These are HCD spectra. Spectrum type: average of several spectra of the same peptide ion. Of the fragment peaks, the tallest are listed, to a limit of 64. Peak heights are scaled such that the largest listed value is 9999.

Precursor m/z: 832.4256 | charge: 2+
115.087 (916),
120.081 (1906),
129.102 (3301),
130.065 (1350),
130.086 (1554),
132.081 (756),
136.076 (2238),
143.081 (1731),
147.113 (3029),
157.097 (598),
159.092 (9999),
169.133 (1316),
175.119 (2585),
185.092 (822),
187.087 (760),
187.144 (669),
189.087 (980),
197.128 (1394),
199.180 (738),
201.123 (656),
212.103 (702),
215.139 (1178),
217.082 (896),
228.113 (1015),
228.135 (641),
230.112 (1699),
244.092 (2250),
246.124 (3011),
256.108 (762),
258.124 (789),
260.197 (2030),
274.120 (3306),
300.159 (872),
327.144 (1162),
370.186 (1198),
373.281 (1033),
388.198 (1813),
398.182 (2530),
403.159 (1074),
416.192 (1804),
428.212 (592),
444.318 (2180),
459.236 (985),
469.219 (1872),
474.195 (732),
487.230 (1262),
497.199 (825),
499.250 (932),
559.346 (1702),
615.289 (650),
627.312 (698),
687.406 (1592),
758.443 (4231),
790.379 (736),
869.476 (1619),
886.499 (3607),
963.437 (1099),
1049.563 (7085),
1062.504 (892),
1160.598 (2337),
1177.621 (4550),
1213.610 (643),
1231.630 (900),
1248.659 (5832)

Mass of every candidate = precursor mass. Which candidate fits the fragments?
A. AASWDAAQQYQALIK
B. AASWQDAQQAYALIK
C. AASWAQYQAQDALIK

Selected: C, AASWAQYQAQDALIK.

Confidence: confident
Peak annotations: 115.087 -> a2, 129.102 -> y1-H2O, 130.086 -> y1-NH3, 136.076 -> imm Y, 143.081 -> b2, 147.113 -> y1, 159.092 -> imm W, 212.103 -> b3-H2O, 230.112 -> b3, 244.092 -> internal QD, 246.124 -> internal SW-CO, 256.108 -> internal SW-H2O, 258.124 -> internal WA, 260.197 -> y2, 274.120 -> internal SW, 300.159 -> internal DAL, 373.281 -> y3, 388.198 -> a4, 398.182 -> b4-H2O, 416.192 -> b4, 428.212 -> internal QDAL, 444.318 -> y4, 459.236 -> a5, 469.219 -> b5-H2O, 487.230 -> b5, 559.346 -> y5, 615.289 -> b6, 687.406 -> y6, 758.443 -> y7, 869.476 -> y8-NH3, 886.499 -> y8, 1049.563 -> y9, 1160.598 -> y10-NH3, 1177.621 -> y10, 1231.630 -> y11-NH3, 1248.659 -> y11